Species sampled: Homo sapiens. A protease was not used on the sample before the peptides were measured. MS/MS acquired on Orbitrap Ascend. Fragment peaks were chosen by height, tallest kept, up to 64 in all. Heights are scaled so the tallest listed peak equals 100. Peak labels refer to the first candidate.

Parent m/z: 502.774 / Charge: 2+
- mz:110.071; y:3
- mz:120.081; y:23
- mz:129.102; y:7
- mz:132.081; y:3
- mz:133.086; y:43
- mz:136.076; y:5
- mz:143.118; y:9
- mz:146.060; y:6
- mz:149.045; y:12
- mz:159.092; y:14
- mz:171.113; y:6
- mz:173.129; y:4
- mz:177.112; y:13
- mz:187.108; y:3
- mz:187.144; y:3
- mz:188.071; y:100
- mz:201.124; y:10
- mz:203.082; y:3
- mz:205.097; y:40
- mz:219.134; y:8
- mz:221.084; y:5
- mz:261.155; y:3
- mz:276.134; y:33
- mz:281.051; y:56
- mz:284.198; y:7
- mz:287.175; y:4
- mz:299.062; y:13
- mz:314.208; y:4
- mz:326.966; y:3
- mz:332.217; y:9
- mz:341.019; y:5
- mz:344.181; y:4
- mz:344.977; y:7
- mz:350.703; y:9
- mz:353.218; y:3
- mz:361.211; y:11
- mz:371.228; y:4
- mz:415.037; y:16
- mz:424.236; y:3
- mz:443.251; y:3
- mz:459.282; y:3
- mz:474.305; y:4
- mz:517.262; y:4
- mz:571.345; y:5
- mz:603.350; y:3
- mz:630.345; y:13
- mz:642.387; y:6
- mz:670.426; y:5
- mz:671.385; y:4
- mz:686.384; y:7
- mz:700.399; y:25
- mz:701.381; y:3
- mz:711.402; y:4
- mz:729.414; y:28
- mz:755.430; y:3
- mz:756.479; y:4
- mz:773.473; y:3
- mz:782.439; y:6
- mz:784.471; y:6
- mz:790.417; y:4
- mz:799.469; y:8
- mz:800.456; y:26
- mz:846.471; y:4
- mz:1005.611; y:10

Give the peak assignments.
y1 at 205.097; y2 at 276.134; y7 at 846.471; b3 at 287.175; b5 at 517.262; b6 at 630.345; b7 at 729.414; b8 at 800.456; b7-H2O at 711.402; b8-H2O at 782.439; LVA internal at 284.198; TEL internal at 344.181; TELV internal at 443.251; imm W at 159.092

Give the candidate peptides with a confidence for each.
1) SAKTELVAW 99%

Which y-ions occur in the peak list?
y1, y2 and y7.

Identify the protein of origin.
3-galactosyl-N-acetylglucosaminide 4-alpha-L-fucosyltransferase FUT3 (FUT3, P21217), residues 187 to 195; the same sequence is also encoded elsewhere (other genes: 2).